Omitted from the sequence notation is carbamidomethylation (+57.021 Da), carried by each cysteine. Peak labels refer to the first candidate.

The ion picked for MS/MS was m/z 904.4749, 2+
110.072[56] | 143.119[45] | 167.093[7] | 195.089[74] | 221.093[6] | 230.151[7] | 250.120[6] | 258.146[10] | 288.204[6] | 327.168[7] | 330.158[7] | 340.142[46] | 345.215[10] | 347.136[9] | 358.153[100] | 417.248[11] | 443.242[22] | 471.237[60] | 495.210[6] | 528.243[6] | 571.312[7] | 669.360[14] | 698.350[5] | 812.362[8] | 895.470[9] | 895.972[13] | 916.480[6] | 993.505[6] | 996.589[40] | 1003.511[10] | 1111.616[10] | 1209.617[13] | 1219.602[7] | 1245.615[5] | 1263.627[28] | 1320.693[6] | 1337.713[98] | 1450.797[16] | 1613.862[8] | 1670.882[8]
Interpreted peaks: 345.215 [y3], 571.312 [y5], 996.589 [y9], 1111.616 [y10], 1337.713 [y12], 669.360 [y12(2+)], 1450.797 [y13], 1613.862 [y14], 1670.882 [y15], 195.089 [b2], 358.153 [b3], 471.237 [b4], 812.362 [b7], 230.151 [y2-H2O], 1320.693 [y12-NH3], 340.142 [b3-H2O], 167.093 [a2], 330.158 [a3], 443.242 [a4], 895.470 [parent-H2O(2+)], 221.093 [internal GY], 110.072 [immonium H], 895.972 [parent-H2O(2+) iso1]
Candidate peptides:
- HGYLPEN[Deamidated]GVLRPEPTK, 0.99
Modifications: deamidation on N7
Elemental formula: C81H126N22O25
Intensity explained: 77%
Bond coverage: 8 of 15
Protein match: Synaptopodin (SYNPO, Q8N3V7)
Location: 790-805
Species: Homo sapiens
Order not shown by the fragments: P5-E6, G8-R11, P12-E13, P14-K16

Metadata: Material from Homo sapiens was analysed. Experimental condition: clinical group: histologically normal; time: adult; material: heart; extract: basic reversed-phase peptide fractionation; method: basic reversed-phase fractionation, LTQ Orbitrap Velos; fraction: 14. Fragmentation was carried out by HCD.